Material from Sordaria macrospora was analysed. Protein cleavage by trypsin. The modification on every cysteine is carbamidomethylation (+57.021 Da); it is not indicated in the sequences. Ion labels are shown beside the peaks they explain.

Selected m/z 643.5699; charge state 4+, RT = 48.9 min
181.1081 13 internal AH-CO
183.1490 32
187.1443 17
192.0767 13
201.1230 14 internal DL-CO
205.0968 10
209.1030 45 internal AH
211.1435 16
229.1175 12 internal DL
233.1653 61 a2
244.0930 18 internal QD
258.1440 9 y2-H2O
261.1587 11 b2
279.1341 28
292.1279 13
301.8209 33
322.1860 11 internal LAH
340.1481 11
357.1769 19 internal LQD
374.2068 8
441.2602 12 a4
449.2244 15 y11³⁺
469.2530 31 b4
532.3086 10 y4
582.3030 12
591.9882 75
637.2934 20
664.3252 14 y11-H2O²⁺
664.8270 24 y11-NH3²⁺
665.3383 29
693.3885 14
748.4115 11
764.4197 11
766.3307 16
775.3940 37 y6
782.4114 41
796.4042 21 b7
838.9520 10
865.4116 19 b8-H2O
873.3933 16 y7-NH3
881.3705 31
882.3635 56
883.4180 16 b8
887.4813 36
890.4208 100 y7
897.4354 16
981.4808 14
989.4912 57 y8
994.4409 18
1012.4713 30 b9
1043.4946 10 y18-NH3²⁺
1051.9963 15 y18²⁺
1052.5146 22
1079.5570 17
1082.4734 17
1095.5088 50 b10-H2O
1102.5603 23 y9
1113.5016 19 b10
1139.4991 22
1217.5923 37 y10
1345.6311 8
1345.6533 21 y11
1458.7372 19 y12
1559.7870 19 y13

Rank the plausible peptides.
FLAHPTESETLQDLVN[Deamidated]NEQKEK
Reliability: good, 95%

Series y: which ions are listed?
y4, y6, y7, y8, y9, y10, y11, y12, y13 and y18.